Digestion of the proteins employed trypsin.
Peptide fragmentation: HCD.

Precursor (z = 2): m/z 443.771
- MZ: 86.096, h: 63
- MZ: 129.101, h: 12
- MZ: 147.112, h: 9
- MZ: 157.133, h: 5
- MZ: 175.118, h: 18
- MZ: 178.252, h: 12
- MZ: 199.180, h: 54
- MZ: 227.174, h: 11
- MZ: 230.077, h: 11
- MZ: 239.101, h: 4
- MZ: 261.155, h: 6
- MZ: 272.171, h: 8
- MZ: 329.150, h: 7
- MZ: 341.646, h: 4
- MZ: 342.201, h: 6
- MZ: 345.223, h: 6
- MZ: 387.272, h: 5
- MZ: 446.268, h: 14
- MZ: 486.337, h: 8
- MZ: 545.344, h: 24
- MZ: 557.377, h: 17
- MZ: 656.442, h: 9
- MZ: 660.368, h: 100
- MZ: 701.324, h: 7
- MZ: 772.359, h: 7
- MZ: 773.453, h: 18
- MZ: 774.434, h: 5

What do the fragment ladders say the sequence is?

Precursor record: m/z 443.771 | charge 2+ | neutral mass 885.527 Da.

In the y series, reading runs from the C-terminus and begins at water plus a proton (19.018):
y1 175.118: +156.100 = R
y3 345.223: +170.105 = a gap (could be A + V, or G + L/I, in either order)
y4 446.268: +101.045 = T
y5 545.344: +99.076 = V
y6 660.368: +115.024 = D
y7 773.453: +113.085 = L/I
Interval from the last y ion to the full peptide (MH+): 113.08 = L/I

b series, read from the N-terminus, beginning at a proton (1.007):
b2 227.174: +226.167 = a gap consistent with L/I + L/I
b3 342.201: +115.027 = D

Partial sequence: LLDVT[170.105]R. L is written for L/I.

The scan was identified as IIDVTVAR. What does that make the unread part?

The gap of 170.105 is VA, calculated 170.106.
The whole peptide comes to 885.528 Da, against 885.527 measured.

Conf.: firm
Peak identities: 86.10 [imm(L/I)], 175.12 [y1], 199.18 [a2], 227.17 [b2], 342.20 [b3], 345.22 [y3], 446.27 [y4], 545.34 [y5], 660.37 [y6], 773.45 [y7]
Probably mixed in: NDVAVVLR/2 at m/z 443.26, with 230.08 [b2], 387.27 [y3], 486.34 [y4], 557.38 [y5], 656.44 [y6]